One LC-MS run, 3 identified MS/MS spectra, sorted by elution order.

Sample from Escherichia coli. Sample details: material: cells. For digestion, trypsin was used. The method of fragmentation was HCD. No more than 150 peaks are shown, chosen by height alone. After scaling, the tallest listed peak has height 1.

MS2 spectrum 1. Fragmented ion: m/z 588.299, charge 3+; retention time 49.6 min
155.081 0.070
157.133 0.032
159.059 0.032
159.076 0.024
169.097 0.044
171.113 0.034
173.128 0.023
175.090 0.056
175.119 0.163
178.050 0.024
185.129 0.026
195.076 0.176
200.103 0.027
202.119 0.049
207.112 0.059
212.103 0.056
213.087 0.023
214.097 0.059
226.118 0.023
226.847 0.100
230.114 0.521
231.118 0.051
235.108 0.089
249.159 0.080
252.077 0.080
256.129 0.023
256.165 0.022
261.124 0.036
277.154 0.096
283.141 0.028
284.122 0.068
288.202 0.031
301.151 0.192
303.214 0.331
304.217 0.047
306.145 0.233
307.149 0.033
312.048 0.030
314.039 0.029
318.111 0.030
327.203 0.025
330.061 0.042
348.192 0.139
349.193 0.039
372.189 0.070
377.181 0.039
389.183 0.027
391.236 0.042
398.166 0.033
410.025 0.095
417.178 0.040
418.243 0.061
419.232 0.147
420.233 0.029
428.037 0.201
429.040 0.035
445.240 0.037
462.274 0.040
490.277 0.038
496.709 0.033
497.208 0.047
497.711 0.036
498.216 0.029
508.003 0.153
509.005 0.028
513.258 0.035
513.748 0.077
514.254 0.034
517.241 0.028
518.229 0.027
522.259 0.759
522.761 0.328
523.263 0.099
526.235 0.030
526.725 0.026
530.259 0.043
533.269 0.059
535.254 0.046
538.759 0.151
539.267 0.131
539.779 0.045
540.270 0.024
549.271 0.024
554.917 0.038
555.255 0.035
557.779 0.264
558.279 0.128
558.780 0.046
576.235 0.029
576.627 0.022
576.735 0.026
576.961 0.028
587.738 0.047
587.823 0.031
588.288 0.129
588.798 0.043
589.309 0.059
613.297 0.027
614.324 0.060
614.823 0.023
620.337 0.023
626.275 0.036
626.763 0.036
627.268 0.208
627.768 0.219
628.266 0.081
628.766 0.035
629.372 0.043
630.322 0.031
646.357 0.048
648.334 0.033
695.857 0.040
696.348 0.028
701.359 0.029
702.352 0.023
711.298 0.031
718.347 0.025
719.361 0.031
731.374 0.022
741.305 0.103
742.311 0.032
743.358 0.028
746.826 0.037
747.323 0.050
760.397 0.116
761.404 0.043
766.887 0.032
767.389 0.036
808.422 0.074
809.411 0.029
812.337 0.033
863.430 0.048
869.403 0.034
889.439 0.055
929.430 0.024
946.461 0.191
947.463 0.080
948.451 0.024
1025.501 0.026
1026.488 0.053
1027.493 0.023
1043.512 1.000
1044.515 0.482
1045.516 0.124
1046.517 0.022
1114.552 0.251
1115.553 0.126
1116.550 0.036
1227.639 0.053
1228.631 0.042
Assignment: TQAAYLAPGENLDDKR with an M+1 precursor (99%)
Mods: none
Share of listed intensity explained: 67%
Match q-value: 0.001
Stretches of unproven order: T1-Q2
Identified fragments: [(155.081, "internal PG"), (157.133, "internal LA-CO"), (169.097, "internal AP"), (175.119, "y1"), (185.129, "internal LA"), (200.103, "internal QA"), (202.119, "a2"), (207.112, "internal AY-CO"), (212.103, "b2-H2O"), (213.087, "b2-NH3"), (226.118, "internal APG"), (230.114, "b2"), (231.118, "b2 13C"), (235.108, "internal AY"), (249.159, "internal YL-CO"), (277.154, "internal YL"), (283.141, "b3-H2O"), (284.122, "b3-NH3"), (301.151, "b3"), (303.214, "y2"), (304.217, "y2 13C"), (306.145, "internal AAY"), (307.149, "internal AAY 13C"), (348.192, "internal AYL"), (349.193, "internal AYL 13C"), (372.189, "b4"), (398.166, "internal PGEN"), (418.243, "y3"), (419.232, "internal AAYL"), (420.233, "internal AAYL 13C"), (513.258, "y9-H2O++"), (513.748, "y9-NH3++"), (514.254, "y9-NH3++ 13C"), (517.241, "b5-H2O"), (518.229, "b5-NH3"), (522.259, "y9++"), (522.761, "y9++ 13C"), (523.263, "y9++ 13C2"), (533.269, "y4"), (535.254, "b5"), (549.271, "y10-NH3++"), (557.779, "y10++"), (558.279, "y10++ 13C"), (558.780, "y10++ 13C2"), (614.324, "y11++"), (614.823, "y11++ 13C"), (620.337, "a6"), (626.275, "internal PGENLD"), (630.322, "b6-H2O"), (646.357, "y5"), (648.334, "b6"), (695.857, "y12++"), (701.359, "b7-H2O"), (702.352, "b7-NH3"), (731.374, "y13++"), (743.358, "y6-NH3"), (760.397, "y6"), (761.404, "y6 13C"), (766.887, "y14++"), (767.389, "y14++ 13C"), (889.439, "y7"), (929.430, "y8-NH3"), (946.461, "y8"), (947.463, "y8 13C"), (1025.501, "y9-H2O"), (1026.488, "y9-NH3"), (1027.493, "y9-NH3 13C"), (1043.512, "y9"), (1044.515, "y9 13C"), (1045.516, "y9 13C2"), (1046.517, "y9 13C3"), (1114.552, "y10"), (1115.553, "y10 13C"), (1116.550, "y10 13C2"), (1227.639, "y11")]

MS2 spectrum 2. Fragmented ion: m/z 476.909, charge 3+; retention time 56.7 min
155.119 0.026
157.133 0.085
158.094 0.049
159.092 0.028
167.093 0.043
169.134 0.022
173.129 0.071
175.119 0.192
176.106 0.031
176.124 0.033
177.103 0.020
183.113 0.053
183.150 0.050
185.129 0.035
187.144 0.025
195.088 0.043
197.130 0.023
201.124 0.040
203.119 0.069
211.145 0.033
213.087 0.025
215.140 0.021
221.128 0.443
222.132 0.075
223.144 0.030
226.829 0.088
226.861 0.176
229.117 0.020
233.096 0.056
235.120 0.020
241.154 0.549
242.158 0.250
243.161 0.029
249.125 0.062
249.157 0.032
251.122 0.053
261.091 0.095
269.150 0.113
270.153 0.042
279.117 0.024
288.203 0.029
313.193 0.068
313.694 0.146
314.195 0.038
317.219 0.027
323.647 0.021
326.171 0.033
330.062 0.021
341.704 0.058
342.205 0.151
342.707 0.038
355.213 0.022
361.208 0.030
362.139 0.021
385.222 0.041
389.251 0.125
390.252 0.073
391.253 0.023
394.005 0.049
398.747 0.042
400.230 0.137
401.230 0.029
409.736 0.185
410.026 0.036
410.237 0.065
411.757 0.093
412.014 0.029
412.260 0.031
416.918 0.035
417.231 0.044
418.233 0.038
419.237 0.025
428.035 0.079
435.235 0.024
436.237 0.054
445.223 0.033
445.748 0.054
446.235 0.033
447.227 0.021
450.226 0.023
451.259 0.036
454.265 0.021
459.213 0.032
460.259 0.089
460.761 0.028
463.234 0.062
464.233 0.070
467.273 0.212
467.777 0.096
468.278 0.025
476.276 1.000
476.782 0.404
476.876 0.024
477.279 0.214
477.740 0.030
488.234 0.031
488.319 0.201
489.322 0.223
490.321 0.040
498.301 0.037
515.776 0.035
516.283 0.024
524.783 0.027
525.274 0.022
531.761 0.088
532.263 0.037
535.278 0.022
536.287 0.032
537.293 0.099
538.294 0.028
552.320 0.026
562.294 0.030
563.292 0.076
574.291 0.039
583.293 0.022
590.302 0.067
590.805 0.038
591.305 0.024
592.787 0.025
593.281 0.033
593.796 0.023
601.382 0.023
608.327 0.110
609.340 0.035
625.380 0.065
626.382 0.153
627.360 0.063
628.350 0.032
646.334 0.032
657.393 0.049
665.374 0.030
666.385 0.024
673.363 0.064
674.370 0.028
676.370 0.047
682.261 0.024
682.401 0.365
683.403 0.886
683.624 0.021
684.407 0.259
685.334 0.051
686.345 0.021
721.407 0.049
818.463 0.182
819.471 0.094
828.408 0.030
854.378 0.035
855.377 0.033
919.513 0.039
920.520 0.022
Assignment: TFMETPLAHPQR with an M+1 precursor (99%)
Mods: none
Share of listed intensity explained: 20%
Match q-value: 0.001
Stretches of unproven order: T1-F2, P10-Q11
Identified fragments: [(158.094, "y1-NH3"), (175.119, "y1"), (176.124, "y1 13C"), (221.128, "a2"), (222.132, "a2 13C"), (249.125, "b2"), (269.150, "y4++"), (361.208, "y6++"), (362.139, "internal MET"), (400.230, "y3"), (401.230, "y3 13C"), (409.736, "y7++"), (410.237, "y7++ 13C"), (451.259, "y8-H2O++"), (460.259, "y8++"), (460.761, "y8++ 13C"), (515.776, "y9-H2O++"), (524.783, "y9++"), (537.293, "y4"), (538.294, "y4 13C"), (590.302, "y10++"), (590.805, "y10++ 13C"), (591.305, "y10++ 13C2"), (608.327, "y5"), (721.407, "y6"), (818.463, "y7"), (819.471, "y7 13C"), (919.513, "y8"), (920.520, "y8 13C")]

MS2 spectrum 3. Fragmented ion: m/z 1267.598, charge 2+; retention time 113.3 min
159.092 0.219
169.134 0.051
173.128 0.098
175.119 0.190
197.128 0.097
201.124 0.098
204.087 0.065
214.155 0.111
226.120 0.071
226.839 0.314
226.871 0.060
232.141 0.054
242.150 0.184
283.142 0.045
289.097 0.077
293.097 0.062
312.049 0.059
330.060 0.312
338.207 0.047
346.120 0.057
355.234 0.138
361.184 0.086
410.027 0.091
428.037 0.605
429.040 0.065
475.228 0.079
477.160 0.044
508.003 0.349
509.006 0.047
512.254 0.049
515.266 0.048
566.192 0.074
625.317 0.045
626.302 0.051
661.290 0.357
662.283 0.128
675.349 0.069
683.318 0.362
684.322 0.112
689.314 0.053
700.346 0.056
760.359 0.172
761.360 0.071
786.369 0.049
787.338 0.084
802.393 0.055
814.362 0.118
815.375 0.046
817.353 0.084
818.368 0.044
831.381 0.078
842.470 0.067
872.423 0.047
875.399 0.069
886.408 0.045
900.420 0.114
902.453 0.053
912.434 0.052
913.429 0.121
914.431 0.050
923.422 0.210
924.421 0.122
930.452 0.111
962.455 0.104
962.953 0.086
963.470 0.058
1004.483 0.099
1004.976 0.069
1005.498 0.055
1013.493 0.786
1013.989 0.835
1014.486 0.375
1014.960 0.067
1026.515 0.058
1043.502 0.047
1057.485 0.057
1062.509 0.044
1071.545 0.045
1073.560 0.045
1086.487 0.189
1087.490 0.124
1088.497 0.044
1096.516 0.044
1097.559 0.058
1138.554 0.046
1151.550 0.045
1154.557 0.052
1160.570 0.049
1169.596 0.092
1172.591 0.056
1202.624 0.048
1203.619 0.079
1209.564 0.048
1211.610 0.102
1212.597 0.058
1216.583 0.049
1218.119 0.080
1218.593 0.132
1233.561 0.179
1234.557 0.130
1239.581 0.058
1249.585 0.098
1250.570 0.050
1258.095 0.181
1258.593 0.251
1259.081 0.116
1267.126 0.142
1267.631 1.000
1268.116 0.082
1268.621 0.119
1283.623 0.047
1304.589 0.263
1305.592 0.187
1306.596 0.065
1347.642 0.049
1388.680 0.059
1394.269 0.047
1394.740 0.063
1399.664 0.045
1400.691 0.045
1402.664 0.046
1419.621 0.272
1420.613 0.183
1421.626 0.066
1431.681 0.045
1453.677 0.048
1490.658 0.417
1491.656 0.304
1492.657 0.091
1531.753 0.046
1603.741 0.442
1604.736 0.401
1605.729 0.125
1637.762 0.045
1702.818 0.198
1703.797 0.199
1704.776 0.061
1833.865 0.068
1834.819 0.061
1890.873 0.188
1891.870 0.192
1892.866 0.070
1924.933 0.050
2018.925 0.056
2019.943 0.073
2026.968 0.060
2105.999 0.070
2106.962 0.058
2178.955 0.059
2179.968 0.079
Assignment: QLLC[Carbamidomethyl]QGMVLADAFYYVGENGER with an M+1 precursor (99%)
Mods: carbamidomethylation on C4
Share of listed intensity explained: 44%
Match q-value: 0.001
Stretches of unproven order: Q1-L2, G17-E18, G20-E21
Identified fragments: [(175.119, "y1"), (214.155, "a2"), (242.150, "b2"), (289.097, "internal C[Carbamidomethyl]Q"), (338.207, "b3-NH3"), (346.120, "internal C[Carbamidomethyl]QG"), (355.234, "b3"), (361.184, "y3"), (475.228, "y4"), (477.160, "internal C[Carbamidomethyl]QGM"), (515.266, "b4"), (625.317, "b5-H2O"), (626.302, "b5-NH3"), (661.290, "y6"), (683.318, "b6-NH3"), (684.322, "b6-NH3 13C"), (700.346, "b6"), (760.359, "y7"), (761.360, "y7 13C"), (814.362, "b7-NH3"), (831.381, "b7"), (913.429, "b8-NH3"), (914.431, "b8-NH3 13C"), (923.422, "y8"), (924.421, "y8 13C"), (930.452, "b8"), (1026.515, "b9-NH3"), (1086.487, "y9"), (1087.490, "y9 13C"), (1088.497, "y9 13C2"), (1097.559, "b10-NH3"), (1233.561, "y10"), (1234.557, "y10 13C"), (1258.095, "precursor-H2O++"), (1258.593, "precursor-H2O++ 13C"), (1283.623, "b12-NH3"), (1304.589, "y11"), (1305.592, "y11 13C"), (1306.596, "y11 13C2"), (1419.621, "y12"), (1420.613, "y12 13C"), (1421.626, "y12 13C2"), (1490.658, "y13"), (1491.656, "y13 13C"), (1492.657, "y13 13C2"), (1603.741, "y14"), (1604.736, "y14 13C"), (1605.729, "y14 13C2"), (1702.818, "y15"), (1833.865, "y16"), (1890.873, "y17"), (1891.870, "y17 13C"), (1892.866, "y17 13C2"), (2018.925, "y18"), (2019.943, "y18 13C"), (2178.955, "y19"), (2179.968, "y19 13C")]